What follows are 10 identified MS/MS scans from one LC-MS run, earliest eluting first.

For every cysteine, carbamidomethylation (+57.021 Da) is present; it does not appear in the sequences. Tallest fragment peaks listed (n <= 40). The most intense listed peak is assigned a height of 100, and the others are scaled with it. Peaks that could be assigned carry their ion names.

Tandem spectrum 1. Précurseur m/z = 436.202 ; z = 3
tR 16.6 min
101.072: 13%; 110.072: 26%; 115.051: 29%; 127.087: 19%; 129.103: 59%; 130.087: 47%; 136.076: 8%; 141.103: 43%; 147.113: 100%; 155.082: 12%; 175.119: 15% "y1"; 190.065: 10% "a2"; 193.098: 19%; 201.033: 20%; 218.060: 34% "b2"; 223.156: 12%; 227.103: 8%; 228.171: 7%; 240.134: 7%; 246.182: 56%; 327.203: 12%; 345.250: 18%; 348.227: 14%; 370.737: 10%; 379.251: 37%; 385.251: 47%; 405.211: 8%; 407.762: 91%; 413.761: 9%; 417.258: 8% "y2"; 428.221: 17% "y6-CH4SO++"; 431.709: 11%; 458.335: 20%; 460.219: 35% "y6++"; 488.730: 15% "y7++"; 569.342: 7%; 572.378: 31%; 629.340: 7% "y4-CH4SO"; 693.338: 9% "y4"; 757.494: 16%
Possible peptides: {"GCLGPEEM[Oxidation]K[GG]R": 0.90}
Molecular formula: C51H87N17O19S2; Cleavages seen: 6 of 9

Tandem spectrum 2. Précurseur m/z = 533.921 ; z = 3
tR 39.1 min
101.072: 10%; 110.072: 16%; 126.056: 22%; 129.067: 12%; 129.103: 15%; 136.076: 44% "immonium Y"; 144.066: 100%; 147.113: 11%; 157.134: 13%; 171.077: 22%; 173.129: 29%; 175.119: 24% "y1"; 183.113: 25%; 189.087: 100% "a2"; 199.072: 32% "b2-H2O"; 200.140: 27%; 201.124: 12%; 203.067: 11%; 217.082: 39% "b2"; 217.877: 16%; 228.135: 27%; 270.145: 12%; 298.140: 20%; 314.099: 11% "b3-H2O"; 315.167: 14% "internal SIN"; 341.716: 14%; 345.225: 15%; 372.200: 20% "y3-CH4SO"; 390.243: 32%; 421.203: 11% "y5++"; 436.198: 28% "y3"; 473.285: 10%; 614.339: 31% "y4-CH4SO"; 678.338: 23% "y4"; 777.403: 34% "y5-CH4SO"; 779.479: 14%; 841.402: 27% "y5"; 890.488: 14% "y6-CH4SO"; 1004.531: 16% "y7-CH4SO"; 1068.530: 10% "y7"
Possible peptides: {"DTDSINLYK[GG]NM[Oxidation]R": 0.99}
Molecular formula: C65H106N20O25S; Cleavages seen: 6 of 11

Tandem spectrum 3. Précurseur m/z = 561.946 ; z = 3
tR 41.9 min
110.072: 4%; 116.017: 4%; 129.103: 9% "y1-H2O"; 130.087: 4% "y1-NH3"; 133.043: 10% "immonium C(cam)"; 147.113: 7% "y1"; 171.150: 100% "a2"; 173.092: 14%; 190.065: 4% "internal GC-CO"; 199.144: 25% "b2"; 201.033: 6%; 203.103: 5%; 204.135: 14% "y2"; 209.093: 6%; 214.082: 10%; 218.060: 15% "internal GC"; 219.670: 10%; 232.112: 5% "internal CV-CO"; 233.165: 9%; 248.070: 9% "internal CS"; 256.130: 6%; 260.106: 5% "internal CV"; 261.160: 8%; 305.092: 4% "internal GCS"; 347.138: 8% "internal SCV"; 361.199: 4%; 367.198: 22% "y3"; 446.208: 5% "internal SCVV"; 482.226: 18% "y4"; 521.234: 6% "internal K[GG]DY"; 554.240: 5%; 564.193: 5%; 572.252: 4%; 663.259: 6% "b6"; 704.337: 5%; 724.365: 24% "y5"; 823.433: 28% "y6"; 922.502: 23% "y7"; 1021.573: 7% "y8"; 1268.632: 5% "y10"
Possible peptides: {"VVGCSCVVVK[GG]DYGK": 0.99}
Molecular formula: C71H118N20O23S2; Cleavages seen: 10 of 13

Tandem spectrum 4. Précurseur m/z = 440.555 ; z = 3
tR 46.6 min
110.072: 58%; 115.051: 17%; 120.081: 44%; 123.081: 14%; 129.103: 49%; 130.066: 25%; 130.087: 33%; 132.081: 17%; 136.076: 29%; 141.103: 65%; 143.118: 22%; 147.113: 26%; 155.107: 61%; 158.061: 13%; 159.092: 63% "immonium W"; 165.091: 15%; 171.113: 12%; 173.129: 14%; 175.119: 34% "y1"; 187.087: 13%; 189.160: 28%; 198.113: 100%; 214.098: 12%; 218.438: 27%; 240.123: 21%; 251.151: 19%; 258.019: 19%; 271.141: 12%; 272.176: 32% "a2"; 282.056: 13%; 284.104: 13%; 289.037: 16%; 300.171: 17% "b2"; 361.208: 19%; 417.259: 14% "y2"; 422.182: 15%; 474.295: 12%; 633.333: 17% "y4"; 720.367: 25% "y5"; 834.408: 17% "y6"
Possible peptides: {"LWWNSSEK[GG]R": 0.99}
Molecular formula: C59H86N18O17; Cleavages seen: 6 of 8

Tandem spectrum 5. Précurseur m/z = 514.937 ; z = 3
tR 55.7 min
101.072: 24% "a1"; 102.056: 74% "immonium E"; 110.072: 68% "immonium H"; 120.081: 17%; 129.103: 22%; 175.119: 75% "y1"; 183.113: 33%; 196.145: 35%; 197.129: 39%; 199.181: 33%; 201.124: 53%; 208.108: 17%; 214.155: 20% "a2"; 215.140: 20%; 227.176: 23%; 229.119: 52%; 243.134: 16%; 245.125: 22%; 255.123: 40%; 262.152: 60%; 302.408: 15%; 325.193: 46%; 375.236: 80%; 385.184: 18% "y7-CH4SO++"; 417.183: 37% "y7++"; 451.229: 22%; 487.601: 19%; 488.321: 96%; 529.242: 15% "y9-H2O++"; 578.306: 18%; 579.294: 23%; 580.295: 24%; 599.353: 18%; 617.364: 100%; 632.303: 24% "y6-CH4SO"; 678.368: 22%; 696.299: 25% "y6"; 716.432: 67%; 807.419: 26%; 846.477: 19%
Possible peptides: {"QILIELHGM[Oxidation]TSER": 0.90}
Molecular formula: C65H111N19O22S; Cleavages seen: 3 of 12

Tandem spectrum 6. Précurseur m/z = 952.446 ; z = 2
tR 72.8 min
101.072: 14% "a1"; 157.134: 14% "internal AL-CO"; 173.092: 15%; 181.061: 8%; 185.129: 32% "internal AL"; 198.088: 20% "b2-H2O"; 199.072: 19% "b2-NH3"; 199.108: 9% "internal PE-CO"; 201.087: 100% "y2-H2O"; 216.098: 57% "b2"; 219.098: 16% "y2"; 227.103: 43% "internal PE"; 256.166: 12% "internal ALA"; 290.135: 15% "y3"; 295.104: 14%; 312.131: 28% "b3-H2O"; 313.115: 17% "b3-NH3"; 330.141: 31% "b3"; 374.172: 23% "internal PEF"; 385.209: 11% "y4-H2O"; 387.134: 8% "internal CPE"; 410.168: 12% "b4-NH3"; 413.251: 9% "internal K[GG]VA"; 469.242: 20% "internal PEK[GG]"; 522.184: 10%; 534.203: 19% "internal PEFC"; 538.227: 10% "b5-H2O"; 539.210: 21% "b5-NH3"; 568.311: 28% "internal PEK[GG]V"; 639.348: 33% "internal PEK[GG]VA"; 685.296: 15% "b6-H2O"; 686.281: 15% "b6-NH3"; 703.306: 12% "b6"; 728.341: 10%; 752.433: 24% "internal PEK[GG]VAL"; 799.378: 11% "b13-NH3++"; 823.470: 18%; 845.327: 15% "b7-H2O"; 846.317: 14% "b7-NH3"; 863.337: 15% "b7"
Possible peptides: {"QSNPEFCPEK[GG]VALAEA": 0.90}
Molecular formula: C81H126N22O29S; Cleavages seen: 6 of 15

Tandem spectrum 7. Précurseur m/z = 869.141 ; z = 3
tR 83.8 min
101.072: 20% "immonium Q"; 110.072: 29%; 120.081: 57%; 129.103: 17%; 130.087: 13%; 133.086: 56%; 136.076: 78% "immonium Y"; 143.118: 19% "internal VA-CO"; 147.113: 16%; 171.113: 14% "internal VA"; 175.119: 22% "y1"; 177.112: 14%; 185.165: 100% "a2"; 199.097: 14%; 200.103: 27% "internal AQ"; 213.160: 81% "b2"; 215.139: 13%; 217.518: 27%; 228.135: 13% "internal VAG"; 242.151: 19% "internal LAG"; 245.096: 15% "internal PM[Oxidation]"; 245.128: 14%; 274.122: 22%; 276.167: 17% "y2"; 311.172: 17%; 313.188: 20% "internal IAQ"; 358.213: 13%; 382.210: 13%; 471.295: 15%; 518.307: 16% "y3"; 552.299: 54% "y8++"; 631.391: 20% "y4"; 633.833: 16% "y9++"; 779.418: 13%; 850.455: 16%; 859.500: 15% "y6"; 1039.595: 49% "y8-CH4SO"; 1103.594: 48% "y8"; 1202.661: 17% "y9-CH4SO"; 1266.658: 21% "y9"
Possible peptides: {"LVAGSLAGAIAQSSIYPM[Oxidation]EVLK[GG]TR": 0.90}
Molecular formula: C114H193N31O36S; Cleavages seen: 8 of 23

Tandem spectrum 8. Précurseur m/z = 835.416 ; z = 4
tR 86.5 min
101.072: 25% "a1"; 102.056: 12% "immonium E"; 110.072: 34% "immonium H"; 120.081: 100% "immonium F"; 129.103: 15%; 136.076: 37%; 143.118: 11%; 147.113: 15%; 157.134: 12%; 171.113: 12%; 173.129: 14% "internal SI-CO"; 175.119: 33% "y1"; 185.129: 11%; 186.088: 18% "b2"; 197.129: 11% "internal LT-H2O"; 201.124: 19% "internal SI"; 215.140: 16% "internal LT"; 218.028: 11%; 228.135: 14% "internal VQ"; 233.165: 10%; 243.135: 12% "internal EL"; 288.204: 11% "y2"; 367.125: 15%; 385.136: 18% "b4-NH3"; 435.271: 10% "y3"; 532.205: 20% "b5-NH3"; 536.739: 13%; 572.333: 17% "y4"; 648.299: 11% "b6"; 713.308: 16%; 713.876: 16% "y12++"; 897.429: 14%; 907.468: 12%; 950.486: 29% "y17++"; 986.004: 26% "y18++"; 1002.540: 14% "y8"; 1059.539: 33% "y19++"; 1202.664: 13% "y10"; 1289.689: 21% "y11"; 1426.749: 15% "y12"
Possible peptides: {"QGSEFVQGSTSIFASGSELHSSLTSEIHFLR": 0.90}
Molecular formula: C146H224N40O50; Cleavages seen: 13 of 30

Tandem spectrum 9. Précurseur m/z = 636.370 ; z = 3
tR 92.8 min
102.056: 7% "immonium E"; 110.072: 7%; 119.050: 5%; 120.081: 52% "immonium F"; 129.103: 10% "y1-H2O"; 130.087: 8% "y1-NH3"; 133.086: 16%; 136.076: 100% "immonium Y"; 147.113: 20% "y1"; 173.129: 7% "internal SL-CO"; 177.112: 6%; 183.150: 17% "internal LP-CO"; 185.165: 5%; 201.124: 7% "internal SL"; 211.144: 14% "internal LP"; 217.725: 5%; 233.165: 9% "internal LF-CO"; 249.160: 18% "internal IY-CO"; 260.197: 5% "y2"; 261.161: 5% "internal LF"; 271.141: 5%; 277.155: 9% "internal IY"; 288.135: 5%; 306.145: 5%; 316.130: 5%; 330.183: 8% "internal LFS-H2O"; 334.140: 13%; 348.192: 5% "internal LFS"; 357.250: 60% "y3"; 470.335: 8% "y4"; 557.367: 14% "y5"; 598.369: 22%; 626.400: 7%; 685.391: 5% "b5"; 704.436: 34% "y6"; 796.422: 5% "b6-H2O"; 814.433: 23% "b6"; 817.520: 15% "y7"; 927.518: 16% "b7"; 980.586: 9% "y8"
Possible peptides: {"IK[GG]SLEEIYLFSLPIK": 0.99}
Molecular formula: C91H147N19O25; Cleavages seen: 10 of 14

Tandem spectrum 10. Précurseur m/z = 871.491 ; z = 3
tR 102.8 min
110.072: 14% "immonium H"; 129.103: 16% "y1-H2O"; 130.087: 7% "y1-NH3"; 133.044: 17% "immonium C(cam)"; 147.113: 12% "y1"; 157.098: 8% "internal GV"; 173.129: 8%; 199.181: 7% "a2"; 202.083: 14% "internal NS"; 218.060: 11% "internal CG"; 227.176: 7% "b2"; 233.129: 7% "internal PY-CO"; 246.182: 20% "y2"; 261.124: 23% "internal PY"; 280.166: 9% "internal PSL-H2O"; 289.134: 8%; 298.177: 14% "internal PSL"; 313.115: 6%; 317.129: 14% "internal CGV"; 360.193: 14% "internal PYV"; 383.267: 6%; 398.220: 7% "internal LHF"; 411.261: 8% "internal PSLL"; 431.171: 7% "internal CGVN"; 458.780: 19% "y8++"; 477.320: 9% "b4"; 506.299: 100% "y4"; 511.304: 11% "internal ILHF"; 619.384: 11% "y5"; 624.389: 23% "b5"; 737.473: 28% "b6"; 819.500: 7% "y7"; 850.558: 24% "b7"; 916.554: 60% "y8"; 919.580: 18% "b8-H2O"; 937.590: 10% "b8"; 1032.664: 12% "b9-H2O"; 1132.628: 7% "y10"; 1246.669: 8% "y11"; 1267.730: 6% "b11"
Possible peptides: {"IILHFLISICGVNSEPSLLPYVK": 0.99}
Molecular formula: C123H198N28O32S; Cleavages seen: 15 of 22

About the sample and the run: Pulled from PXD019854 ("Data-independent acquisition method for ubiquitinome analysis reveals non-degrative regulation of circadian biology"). Organism(s): Homo sapiens. Sample details: strain: U2OS; material: cells; treatment: MG132 (proteasome inhibitor); dose: 10 µM; time: 4 h; medium: DMEM with 10% fetal bovine serum; extract: diGly (K-ε-GG) antibody enrichment; fraction: pool P1. Protease for the digest: trypsin. Spectra were recorded on Q Exactive using HCD fragmentation.